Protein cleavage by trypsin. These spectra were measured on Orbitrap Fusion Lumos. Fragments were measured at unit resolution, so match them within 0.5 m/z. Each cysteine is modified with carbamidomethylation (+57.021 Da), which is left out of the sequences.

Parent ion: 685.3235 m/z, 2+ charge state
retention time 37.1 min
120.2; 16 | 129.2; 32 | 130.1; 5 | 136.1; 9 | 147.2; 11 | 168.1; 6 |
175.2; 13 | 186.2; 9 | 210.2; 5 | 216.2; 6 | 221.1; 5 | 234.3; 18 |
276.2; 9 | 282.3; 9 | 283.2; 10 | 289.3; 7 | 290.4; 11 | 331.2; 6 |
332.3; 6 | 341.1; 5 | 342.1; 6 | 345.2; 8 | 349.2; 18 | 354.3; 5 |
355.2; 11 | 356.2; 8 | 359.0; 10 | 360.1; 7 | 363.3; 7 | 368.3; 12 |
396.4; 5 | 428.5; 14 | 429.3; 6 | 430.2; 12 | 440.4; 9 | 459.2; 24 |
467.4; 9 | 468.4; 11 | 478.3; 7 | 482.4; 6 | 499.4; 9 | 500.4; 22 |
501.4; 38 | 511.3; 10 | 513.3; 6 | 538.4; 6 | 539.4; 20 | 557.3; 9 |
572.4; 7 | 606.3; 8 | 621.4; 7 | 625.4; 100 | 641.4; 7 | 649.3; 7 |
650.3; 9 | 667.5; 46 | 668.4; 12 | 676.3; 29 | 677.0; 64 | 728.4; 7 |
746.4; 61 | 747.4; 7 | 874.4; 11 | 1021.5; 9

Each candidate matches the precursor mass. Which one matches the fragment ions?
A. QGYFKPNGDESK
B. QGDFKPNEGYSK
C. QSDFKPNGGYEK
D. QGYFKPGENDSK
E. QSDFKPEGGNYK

Option: A; peptide: QGYFKPNGDESK. Count of matched b and y ions: 12 for A, 6 for B, 9 for C, 10 for D and 8 for E.

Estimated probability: 0.99
Peaks accounted for: imm. F 120.2 | y1-18 129.2 | imm. Y 136.1 | y1 147.2 | b2-18 168.1 | b2 186.2 | y2-18 216.2 | y2 234.3 | b3-18 331.2 | y3-18 345.2 | b3 349.2 | y3 363.3 | a4 468.4 | y9(2+) 511.3 | b5-18 606.3 | y11(2+) 621.4 | y6 649.3 | prec-18(2+) 676.3 | y7-18 728.4 | y7 746.4 | y7 iso1 747.4 | y8 874.4 | y9 1021.5